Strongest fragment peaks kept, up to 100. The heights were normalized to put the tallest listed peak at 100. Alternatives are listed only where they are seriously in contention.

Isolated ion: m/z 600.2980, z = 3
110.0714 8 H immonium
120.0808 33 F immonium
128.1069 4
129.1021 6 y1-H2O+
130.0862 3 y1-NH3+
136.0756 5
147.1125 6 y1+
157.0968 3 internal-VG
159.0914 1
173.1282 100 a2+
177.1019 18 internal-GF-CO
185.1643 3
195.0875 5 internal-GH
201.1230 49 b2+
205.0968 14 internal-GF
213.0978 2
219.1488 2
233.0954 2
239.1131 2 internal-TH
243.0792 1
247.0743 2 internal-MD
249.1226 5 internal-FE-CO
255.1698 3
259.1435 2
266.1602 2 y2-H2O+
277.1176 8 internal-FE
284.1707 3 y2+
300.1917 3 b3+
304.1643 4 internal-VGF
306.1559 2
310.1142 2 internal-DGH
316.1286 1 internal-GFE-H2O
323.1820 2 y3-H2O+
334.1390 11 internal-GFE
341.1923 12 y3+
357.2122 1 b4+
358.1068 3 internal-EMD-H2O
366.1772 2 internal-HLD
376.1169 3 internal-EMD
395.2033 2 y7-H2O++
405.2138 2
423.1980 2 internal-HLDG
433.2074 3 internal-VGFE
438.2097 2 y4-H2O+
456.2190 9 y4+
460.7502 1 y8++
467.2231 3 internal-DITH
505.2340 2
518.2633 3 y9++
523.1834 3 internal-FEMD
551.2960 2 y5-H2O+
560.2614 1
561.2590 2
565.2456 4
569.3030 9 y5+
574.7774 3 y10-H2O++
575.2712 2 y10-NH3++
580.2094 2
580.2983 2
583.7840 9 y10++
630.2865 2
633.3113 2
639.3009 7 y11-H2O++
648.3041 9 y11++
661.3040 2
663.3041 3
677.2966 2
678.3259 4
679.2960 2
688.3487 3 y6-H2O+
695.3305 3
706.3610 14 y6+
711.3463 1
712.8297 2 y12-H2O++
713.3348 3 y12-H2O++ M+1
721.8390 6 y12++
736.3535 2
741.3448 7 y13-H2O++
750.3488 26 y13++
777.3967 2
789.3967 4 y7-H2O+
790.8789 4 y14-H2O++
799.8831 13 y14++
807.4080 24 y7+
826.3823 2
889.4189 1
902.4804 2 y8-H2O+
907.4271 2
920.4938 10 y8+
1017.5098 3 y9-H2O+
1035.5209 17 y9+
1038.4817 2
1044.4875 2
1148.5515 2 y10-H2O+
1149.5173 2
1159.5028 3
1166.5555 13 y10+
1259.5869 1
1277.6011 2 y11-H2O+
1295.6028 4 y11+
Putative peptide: SLVGFEMDITHLDGHK (confidence 99%)
Mods: none
Molecular formula: C79H123N21O25S
Calculated monoisotopic mass: 1797.8720 Da
Precursor error: +0.1 ppm
Source protein: DnaJ homolog subfamily B member 11 (DNAJB11, Q9UBS4)
Residues: 269-284
Taxon: Homo sapiens
Observed mass: 1797.872 Da
Residues the ladder does not order: S1-L2

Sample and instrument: Taxon: Homo sapiens. Fragmented using HCD.